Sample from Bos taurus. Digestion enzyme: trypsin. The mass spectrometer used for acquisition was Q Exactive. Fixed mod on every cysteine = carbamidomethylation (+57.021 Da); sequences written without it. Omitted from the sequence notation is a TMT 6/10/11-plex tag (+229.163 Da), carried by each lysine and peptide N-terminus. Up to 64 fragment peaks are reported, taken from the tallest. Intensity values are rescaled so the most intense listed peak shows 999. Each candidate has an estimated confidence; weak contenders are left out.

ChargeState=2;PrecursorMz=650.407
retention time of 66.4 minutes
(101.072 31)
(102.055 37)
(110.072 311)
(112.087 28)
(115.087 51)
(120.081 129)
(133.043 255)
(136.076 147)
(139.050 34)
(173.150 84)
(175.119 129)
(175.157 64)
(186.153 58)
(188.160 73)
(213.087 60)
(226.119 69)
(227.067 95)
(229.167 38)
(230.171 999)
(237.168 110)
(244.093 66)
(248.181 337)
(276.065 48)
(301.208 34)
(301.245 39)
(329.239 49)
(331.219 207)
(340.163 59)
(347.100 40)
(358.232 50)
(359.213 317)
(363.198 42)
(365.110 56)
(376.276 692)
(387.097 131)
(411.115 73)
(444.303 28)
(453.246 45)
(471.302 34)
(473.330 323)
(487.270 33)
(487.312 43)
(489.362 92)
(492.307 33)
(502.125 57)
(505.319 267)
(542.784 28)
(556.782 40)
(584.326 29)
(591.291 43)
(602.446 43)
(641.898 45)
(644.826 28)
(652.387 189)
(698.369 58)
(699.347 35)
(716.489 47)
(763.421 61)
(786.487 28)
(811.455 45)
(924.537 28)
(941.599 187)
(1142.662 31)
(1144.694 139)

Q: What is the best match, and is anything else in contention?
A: EPQNLIK
Estimated confidence: good

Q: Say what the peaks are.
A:
230.17 whole tag
376.28 y1
359.21 b1
331.22 a1
941.60 y6
489.36 y2
340.16 internal PQN
698.37 b4
716.49 y4
453.25 internal PQNL
641.90 parent-NH3++
811.46 b5
602.45 y3
102.06 imm(E)
471.30 y6++
101.07 imm(Q)
584.33 b3
924.54 b6

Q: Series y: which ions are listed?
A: y1, y2, y3, y4 and y6.

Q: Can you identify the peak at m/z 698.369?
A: m/z 698.369 is due to b4, that is, the first 4 residues (EPQN), charge 1+.

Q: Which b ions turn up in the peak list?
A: b1, b3, b4, b5 and b6.